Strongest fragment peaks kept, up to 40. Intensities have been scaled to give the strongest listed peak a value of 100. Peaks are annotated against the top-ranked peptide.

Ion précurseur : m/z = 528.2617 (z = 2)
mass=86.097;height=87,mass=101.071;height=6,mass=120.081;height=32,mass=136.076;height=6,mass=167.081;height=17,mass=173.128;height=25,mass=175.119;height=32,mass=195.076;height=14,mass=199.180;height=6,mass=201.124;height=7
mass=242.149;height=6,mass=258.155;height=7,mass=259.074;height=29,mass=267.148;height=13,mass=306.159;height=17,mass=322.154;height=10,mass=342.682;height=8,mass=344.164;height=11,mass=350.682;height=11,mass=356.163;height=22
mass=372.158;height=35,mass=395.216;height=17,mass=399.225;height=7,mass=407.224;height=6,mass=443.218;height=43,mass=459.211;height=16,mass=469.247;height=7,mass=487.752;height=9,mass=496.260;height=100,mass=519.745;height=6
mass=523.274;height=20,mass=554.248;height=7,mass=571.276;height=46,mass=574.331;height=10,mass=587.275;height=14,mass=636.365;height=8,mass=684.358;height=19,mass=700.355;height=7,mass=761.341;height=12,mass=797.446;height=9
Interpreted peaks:
imm. L/I	86.097
imm. Q	101.071
y1	175.119
b2-CH4SO	195.076
int. LQ	242.149
b2	259.074
y2	306.159
y5²⁺	342.682
a3	344.164
b3	372.158
y6²⁺	399.225
y3	443.218
p-CH4SO²⁺	496.260
p-NH3²⁺	519.745
y4-NH3	554.248
y4	571.276
y5	684.358
y6	797.446
Best candidate: [Gln->pyro-Glu]-QM[Oxidation]LLQHMR
Posterior probability: 0.99
Elemental formula: C44H74N14O12S2
Monoisotopic mass: 1054.5052 Da
Precursor error: +3.4 ppm
Backbone bonds with an ion: 6 of 7
Order not shown by the fragments: Q1-M2

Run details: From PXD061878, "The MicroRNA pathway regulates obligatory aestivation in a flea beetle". Organism(s): Psylliodes chrysocephalus. The sample: material: whole body, adult females (pool of 4). Cleavage enzyme: trypsin. MS/MS on Q Exactive, fragmentation by HCD.